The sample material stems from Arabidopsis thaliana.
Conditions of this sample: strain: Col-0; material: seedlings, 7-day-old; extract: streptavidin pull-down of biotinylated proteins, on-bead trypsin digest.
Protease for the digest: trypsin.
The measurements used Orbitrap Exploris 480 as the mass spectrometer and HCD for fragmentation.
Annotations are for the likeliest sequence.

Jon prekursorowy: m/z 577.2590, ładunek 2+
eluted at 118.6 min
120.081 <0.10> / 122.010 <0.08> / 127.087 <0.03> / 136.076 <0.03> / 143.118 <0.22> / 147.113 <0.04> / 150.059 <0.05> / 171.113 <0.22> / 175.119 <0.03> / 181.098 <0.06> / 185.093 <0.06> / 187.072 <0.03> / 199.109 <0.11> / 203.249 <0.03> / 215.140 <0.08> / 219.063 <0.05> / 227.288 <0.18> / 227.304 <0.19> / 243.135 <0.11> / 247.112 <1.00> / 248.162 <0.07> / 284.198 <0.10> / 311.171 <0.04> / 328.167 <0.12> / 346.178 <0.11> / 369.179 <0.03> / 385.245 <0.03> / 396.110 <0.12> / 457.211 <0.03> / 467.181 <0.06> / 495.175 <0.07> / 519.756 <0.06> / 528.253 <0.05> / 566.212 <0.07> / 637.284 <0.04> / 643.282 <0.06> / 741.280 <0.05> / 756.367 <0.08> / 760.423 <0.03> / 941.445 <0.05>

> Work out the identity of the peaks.
120.081 Imm-F; 143.118 a2; 150.059 y1; 171.113 b2; 181.098 PT-H2O internal; 199.109 PT internal; 215.140 LE-CO internal; 243.135 LE internal; 247.112 y2; 284.198 b3; 328.167 PTF-H2O internal; 346.178 PTF internal; 396.110 y3; 495.175 PTFC[Methylthio] internal; 741.280 y6

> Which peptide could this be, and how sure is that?
AVLEPTFC[Methylthio]PM
Confidence in the match: 0.99

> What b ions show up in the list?
b2 and b3.

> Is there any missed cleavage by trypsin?
Missed sites: 0.

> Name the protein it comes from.
Eukaryotic translation initiation factor isoform 4G-1 (EIF(ISO)4G1, Q93ZT6), residues 260 to 269; it is shared, with other genes numbering 3.